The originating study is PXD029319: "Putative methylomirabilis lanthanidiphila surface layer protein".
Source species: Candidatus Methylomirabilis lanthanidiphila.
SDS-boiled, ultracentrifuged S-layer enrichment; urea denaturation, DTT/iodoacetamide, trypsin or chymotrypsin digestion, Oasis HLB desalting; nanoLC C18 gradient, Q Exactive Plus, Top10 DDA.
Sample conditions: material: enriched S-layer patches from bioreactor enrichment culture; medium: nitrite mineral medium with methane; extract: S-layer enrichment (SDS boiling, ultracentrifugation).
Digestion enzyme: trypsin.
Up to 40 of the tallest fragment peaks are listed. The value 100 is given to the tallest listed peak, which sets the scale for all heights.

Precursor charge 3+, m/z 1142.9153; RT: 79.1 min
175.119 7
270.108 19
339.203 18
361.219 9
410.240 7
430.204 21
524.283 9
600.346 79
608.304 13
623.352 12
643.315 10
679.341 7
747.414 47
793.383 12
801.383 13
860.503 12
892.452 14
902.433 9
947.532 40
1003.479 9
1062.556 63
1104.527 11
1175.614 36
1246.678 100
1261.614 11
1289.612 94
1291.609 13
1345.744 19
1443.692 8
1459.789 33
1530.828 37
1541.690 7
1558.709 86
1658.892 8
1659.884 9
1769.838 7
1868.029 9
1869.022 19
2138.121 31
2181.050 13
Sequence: RSADGGVSATTTANPGDPLQANVAIDSLFPAASVR [99%]
Modifications: none
Error: +1.9 ppm
Intensity explained: 90%
Bond coverage: 21 of 34
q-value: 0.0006
Source protein: IPTL-CTERM protein sorting domain-containing protein (MELA_00855, A0A564ZIL9)
Protein positions: 73-107
Order not fixed by the main ion series: R1-D4, G5-V7, S8-A9, A13-N14, P15-G16, P18-L19, A24-I25, P30-A32, S33-V34
Ion assignments:
* 175.12 = y(1)
* 270.11 = internal-PGD
* 339.20 = internal-PLQ
* 361.22 = y(3)
* 410.24 = internal-PLQA
* 430.20 = b(4)
* 524.28 = internal-PLQAN
* 600.35 = y(6)
* 608.30 = internal-PGDPLQ
* 623.35 = internal-PLQANV
* 643.32 = b(7)
* 747.41 = y(7)
* 801.38 = b(9)
* 860.50 = y(8)
* 902.43 = b(10)
* 947.53 = y(9)
* 1003.48 = b(11)
* 1062.56 = y(10)
* 1104.53 = b(12)
* 1246.68 = y(12)
* 1261.61 = a(14)
* 1289.61 = b(14)
* 1345.74 = y(13)
* 1443.69 = b(16)
* 1459.79 = y(14)
* 1530.83 = y(15)
* 1541.69 = b(17)-NH3
* 1558.71 = b(17)
* 1658.89 = y(16)
* 1659.88 = y(16)+i
* 1869.02 = y(18)
* 2138.12 = y(21)
* 2181.05 = b(23)